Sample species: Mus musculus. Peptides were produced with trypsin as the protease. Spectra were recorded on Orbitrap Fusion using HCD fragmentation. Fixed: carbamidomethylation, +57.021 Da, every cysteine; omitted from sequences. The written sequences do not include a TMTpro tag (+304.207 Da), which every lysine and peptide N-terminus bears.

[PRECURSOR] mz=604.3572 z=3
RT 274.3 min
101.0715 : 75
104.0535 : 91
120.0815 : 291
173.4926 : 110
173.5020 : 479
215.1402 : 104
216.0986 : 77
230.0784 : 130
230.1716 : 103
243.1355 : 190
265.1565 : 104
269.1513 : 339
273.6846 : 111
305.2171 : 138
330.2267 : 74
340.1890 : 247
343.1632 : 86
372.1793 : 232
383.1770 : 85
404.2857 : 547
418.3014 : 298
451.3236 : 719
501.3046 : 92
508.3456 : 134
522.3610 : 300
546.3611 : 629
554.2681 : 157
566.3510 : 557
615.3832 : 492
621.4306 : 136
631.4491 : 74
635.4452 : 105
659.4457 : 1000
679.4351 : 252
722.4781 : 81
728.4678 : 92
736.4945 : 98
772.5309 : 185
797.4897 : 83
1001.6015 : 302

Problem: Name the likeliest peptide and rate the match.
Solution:
#1 LQLIEELCGK: 0.95

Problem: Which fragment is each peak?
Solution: {"Imm-Q": 101.07, "tag ion": 305.22, "internal IEE": 372.18, "b1": 418.30, "y1": 451.32, "y2": 508.35, "b2": 546.36, "a3": 631.45, "b3": 659.45, "b4": 772.53}

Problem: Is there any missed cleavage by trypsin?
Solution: It has none.

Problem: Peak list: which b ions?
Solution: b1, b2, b3 and b4.

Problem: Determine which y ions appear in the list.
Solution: y1 and y2.

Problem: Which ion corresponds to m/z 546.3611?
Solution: That peak, m/z 546.3611, is b2: the first 2 residues (LQ), charge 1+.